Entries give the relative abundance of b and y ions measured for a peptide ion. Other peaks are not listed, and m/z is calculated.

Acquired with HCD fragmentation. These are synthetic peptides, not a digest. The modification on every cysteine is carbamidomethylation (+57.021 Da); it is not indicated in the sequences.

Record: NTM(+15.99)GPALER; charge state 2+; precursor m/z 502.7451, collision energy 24
175.119 ... 8 y1
216.098 ... 35 b2
293.171 ... 3 y5 2+
304.162 ... 13 y2
321.682 ... 1 y6 2+
363.133 ... 14 b3
395.200 ... 27 y7 2+
417.246 ... 8 y3
420.155 ... 8 b4
445.724 ... 47 y8 2+
488.283 ... 3 y4
585.336 ... 33 y5
588.245 ... 1 b6
642.357 ... 100 y6
701.329 ... 1 b7
789.392 ... 58 y7
830.371 ... 1 b8
890.440 ... 1 y8

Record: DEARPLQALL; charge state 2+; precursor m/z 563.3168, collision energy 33
132.102 ... 29 y1
245.077 ... 16 b2
245.186 ... 27 y2
316.114 ... 3 b3
316.223 ... 1 y3
341.680 ... 2 b6 2+
405.709 ... 57 b7 2+
441.227 ... 63 b8 2+
472.215 ... 14 b4
497.769 ... 5 b9 2+
682.352 ... 15 b6
810.410 ... 32 b7
881.448 ... 100 b8
994.532 ... 17 b9

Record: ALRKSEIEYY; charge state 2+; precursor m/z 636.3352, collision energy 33
182.081 ... 41 y1
185.128 ... 4 b2
341.230 ... 8 b3
343.203 ... 3 b6 2+
345.145 ... 47 y2
399.745 ... 10 b7 2+
464.267 ... 27 b8 2+
469.325 ... 5 b4
545.798 ... 29 b9 2+
685.399 ... 48 b6
798.483 ... 28 b7
927.526 ... 100 b8
1090.589 ... 13 b9

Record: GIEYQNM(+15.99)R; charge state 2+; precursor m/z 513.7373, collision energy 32
171.113 ... 100 b2
175.119 ... 31 y1
282.632 ... 4 y4 2+
300.155 ... 25 b3
322.154 ... 13 y2
364.163 ... 51 y5 2+
436.197 ... 60 y3
564.256 ... 63 y4
727.319 ... 91 y5
856.362 ... 87 y6

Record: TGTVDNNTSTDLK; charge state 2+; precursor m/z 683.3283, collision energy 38
147.113 ... 56 y1
159.076 ... 87 b2
260.124 ... 87 b3
260.197 ... 100 y2
359.193 ... 3 b4
375.224 ... 39 y3
474.219 ... 4 b5
476.271 ... 39 y4
563.304 ... 58 y5
664.351 ... 46 y6
778.394 ... 29 y7
892.437 ... 41 y8
991.433 ... 6 b10
1007.464 ... 90 y9
1106.532 ... 24 y10
1207.580 ... 4 y11

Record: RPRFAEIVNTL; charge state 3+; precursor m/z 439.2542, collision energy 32
132.102 ... 38 y1
233.150 ... 10 y2
379.209 ... 62 b6 2+
435.751 ... 64 b7 2+
485.285 ... 55 b8 2+
542.307 ... 100 b9 2+
592.830 ... 10 b10 2+
870.494 ... 7 b7

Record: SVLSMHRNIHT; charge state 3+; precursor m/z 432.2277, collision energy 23
120.066 ... 1 y1
187.108 ... 15 b2
242.629 ... 1 y4 2+
257.124 ... 3 y2
300.192 ... 1 b3
320.680 ... 1 y5 2+
387.224 ... 1 b4
389.209 ... 2 y6 2+
406.216 ... 1 b7 2+
454.730 ... 3 y7 2+
463.237 ... 1 b8 2+
484.251 ... 1 y4
498.246 ... 20 y8 2+
518.264 ... 1 b5
519.779 ... 1 b9 2+
554.788 ... 100 y9 2+
588.309 ... 1 b10 2+
604.322 ... 3 y10 2+
640.353 ... 1 y5
777.411 ... 1 y6
908.452 ... 1 y7
995.484 ... 1 y8
1038.551 ... 1 b9

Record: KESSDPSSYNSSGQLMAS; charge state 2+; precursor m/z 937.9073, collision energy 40
177.087 ... 14 y2
258.145 ... 47 b2
345.177 ... 16 b3
432.209 ... 12 b4
547.236 ... 100 b5
548.233 ... 14 b10 2+
591.749 ... 15 b11 2+
731.321 ... 26 b7
818.353 ... 35 b8
981.416 ... 21 b9
1095.459 ... 16 b10

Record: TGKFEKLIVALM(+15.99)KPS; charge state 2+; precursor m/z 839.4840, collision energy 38
106.050 ... 23 y1
159.076 ... 11 b2
203.103 ... 100 y2
287.171 ... 15 b3
331.198 ... 23 y3
434.240 ... 39 b4
478.233 ... 11 y4
563.282 ... 31 b5
591.317 ... 9 y5
691.377 ... 13 b6
804.461 ... 27 b7
917.545 ... 23 b8
1016.614 ... 9 b9
1087.651 ... 12 b10